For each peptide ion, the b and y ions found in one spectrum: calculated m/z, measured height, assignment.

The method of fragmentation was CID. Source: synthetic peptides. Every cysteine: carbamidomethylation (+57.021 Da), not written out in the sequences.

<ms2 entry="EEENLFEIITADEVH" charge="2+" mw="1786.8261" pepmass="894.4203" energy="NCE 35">
<MZ>255.145 259.092 384.188 388.135 449.237 499.215 502.178 570.252 587.293 615.262 671.299 762.330 765.378 784.384 897.468 1004.457 1026.510 1117.541 1173.579 1218.589 1286.663 1289.626 1400.706 1404.653 1529.748 1533.696 1632.764</MZ>
<intensity>8 4 45 18 3 243 17 309 29 170 1000 136 25 877 9 273 584 393 795 142 69 80 57 36 19 13 26</intensity>
<ann>"y2" "b2" "y3" "b3" "y8++" "y4" "b4" "y5" "y10++" "b5" "y6" "b6" "y13++" "y7" "y8" "b8" "y9" "b9" "y10" "b10" "y11" "b11" "y12" "b12" "y13" "b13" "b14"</ann>
</ms2>

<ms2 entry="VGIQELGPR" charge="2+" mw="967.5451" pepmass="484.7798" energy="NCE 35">
<MZ>157.097 175.119 221.642 270.181 272.172 286.164 329.193 350.193 398.240 406.735 435.246 442.277 527.282 571.320 640.366 697.388 699.378 794.441 812.462 869.484</MZ>
<intensity>25 36 5 135 211 4 1000 80 198 591 61 472 151 721 325 90 975 15 103 285</intensity>
<ann>"b2" "y1" "y4++" "b3" "y2" "y5++" "y3" "y6++" "b4" "y7++" "y8++" "y4" "b5" "y5" "b6" "b7" "y6" "b8" "y7" "y8"</ann>
</ms2>

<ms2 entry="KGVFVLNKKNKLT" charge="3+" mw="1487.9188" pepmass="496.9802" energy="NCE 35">
<MZ>143.100 181.126 186.124 233.150 238.147 266.168 285.192 302.195 322.710 361.245 366.242 379.732 423.264 432.261 475.287 479.806 507.827 529.340 531.329 564.848 602.874 603.382 628.896 644.413 652.408 680.919 685.438 731.477 758.456 845.520 886.551 958.604 1014.646 1057.673 1128.689 1204.741</MZ>
<intensity>1 1 8 35 1 1 13 52 5 25 54 2 108 57 97 194 32 70 78 75 166 329 187 69 241 1000 355 38 23 37 43 20 4 4 2 1</intensity>
<ann>"b3++" "y3++" "b2" "y2" "y4++" "b5++" "b3" "y5++" "b6++" "y3" "y6++" "b7++" "y7++" "b4" "y4" "y8++" "b9++" "y9++" "b5" "b10++" "y10++" "y5" "b11++" "b6" "y11++" "y12++" "b12++" "y6" "b7" "y7" "b8" "y8" "b9" "y9" "b10" "y10"</ann>
</ms2>

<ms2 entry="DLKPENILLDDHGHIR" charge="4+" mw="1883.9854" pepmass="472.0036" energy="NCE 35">
<MZ>142.425 175.119 179.110 207.119 213.135 229.118 241.645 245.461 283.804 288.203 292.158 310.175 321.498 349.179 357.213 359.193 367.688 396.888 405.721 425.202 425.262 434.902 454.266 462.263 477.916 481.744 482.283 510.267 518.805 533.271 538.286 570.965 576.319 583.309 590.660 594.828 619.342 633.832 651.849 697.352 702.362 716.371 730.873 734.369 764.897 799.402 810.436 828.944 849.396 923.520 962.480 1036.604</MZ>
<intensity>1 9 1 1 2 60 1 1 2 9 4 66 54 69 19 302 89 97 317 158 158 40 44 237 1 815 604 28 21 2 1000 2 10 32 10 69 15 3 15 423 15 6 1 5 1 1 240 1 3 13 1 1</intensity>
<ann>"y3+++" "y1" "b3++" "y5+++" "y3++" "b2" "y4++" "y6+++" "y7+++" "y2" "b5++" "y5++" "y8+++" "b6++" "b3" "y9+++" "y6++" "y10+++" "b7++" "y7++" "y3" "y11+++" "b4" "b8++" "y12+++" "y8++" "y4" "y13+++" "b9++" "b14+++" "y9++" "b15+++" "b10++" "b5" "y15+++" "y10++" "y5" "b11++" "y11++" "b6" "b12++" "y12++" "b13++" "y6" "y13++" "b14++" "b7" "y14++" "y7" "b8" "y8" "b9"</ann>
</ms2>

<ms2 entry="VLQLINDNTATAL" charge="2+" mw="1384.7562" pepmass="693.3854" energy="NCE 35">
<MZ>203.139 213.160 304.187 341.218 375.224 454.302 476.271 567.386 590.314 681.429 705.341 796.456 819.384 910.499 932.468 1011.547 1045.552 1082.584 1173.611 1183.632 1254.669 1286.695</MZ>
<intensity>75 15 84 131 58 232 34 963 113 316 65 130 1000 74 214 133 781 323 6 379 77 10</intensity>
<ann>"y2" "b2" "y3" "b3" "y4" "b4" "y5" "b5" "y6" "b6" "y7" "b7" "y8" "b8" "y9" "b9" "y10" "b10" "y11" "b11" "b12" "y12"</ann>
</ms2>

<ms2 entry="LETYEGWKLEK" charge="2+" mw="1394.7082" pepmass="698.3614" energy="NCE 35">
<MZ>243.134 276.155 344.182 352.211 389.239 445.243 504.245 507.245 517.334 526.774 560.787 577.298 625.309 636.288 641.819 693.309 703.414 760.435 879.388 889.478 1007.483 1052.541 1120.567 1153.589 1249.610 1282.631</MZ>
<intensity>75 57 58 6 140 26 6 28 121 59 12 1000 41 65 160 1 38 451 63 311 84 234 162 385 251 19</intensity>
<ann>"b2" "y2" "b3" "y5++" "y3" "y7++" "b8++" "b4" "y4" "y8++" "b9++" "y9++" "b10++" "b5" "y10++" "b6" "y5" "y6" "b7" "y7" "b8" "y8" "b9" "y9" "b10" "y10"</ann>
</ms2>

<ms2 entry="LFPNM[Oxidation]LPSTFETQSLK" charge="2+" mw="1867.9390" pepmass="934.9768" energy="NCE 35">
<MZ>347.229 358.213 472.255 475.287 520.767 569.293 576.335 619.291 699.353 705.378 732.375 756.374 804.901 829.428 852.446 878.435 916.460 953.494 1017.507 1040.526 1137.579 1164.576 1250.663 1293.618 1394.666 1397.698 1511.741 1522.725 1608.794 1609.757 1722.841</MZ>
<intensity>3 3 38 1 2 1 14 8 3 14 63 3 1000 4 16 22 22 4 4 6 221 6 34 3 2 14 4 6 13 8 3</intensity>
<ann>"y3" "b3" "b4" "y4" "y9++" "y10++" "y5" "b5" "y12++" "y6" "b6" "y13++" "y14++" "b7" "y7" "y15++" "b8" "y8" "b9" "y9" "y10" "b10" "y11" "b11" "b12" "y12" "y13" "b13" "y14" "b14" "b15"</ann>
</ms2>